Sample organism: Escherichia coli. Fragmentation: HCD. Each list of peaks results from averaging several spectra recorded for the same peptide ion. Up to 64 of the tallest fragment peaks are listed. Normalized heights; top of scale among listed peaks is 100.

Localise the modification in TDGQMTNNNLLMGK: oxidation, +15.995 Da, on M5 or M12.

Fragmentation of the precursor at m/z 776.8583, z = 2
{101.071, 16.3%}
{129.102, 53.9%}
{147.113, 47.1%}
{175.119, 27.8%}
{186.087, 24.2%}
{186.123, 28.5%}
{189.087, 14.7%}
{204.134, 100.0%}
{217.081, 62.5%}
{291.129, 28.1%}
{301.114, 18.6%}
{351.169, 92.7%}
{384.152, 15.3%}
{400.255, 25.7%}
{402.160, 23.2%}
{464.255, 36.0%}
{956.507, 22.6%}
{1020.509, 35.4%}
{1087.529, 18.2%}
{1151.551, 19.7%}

The modification lies on M12, hence TDGQMTNNNLLM[Oxidation]GK. Placement on M12 fits y3 at 351.169, y4 at 464.255 and y9 at 1020.509; placement on M5 does not.

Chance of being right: 99%
Peak identities: y2 = 204.134 | y3 = 351.169 | b2 = 217.081 | y1-H2O = 129.102 | y1 = 147.113 | y4 = 464.255 | y9 = 1020.509 | y2-H2O = 186.123 | y4-CH4SO = 400.255 | int GQ = 186.087 | b4 = 402.160 | y9-CH4SO = 956.507 | y10 = 1151.551 | int DGQ = 301.114 | Imm-Q = 101.071 | b4-H2O = 384.152 | a2 = 189.087